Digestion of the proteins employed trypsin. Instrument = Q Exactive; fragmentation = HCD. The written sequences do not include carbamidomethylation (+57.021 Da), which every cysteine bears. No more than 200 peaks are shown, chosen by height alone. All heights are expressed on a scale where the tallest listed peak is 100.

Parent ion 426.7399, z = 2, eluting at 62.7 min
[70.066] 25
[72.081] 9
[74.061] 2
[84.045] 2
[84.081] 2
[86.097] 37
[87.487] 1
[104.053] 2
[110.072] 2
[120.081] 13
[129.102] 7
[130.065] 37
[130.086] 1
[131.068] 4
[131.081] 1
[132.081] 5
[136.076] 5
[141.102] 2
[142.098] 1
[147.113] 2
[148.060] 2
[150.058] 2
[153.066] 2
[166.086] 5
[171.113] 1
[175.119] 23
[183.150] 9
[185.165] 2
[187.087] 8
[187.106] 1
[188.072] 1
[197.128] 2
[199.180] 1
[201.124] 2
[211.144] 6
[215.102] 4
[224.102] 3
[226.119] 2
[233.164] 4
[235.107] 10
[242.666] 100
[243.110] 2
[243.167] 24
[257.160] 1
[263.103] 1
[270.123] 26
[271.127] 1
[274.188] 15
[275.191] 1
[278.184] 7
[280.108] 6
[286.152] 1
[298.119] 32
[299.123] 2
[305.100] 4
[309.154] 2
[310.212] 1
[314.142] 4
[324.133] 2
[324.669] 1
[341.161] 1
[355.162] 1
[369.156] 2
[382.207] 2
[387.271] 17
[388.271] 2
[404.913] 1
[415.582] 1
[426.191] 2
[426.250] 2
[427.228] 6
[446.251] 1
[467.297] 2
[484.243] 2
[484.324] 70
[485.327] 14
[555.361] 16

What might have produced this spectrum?
(pyro)-QWAPLVR
Chance of being right: 99%

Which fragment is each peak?
y1 175.119, y2 274.188, y3 387.271, y4 484.324, y4^2 242.666, y5 555.361, y5^2 278.184, b2 298.119, b3 369.156, y2-NH3 257.160, y4-NH3 467.297, b2-H2O 280.108, a1 84.045, a2 270.123, a3 341.161, int. PL-CO 183.150, int. PL 211.144, int. PLV 310.212, immonium P 70.066, immonium V 72.081, immonium L/I 86.097, y4^2 13C 243.167, a2 13C 271.127, y2 13C 275.191, b2 13C 299.123, y3 13C 388.271, y4 13C 485.327

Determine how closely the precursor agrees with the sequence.
That is an error of -0.1 ppm, since the calculated m/z is 426.7400.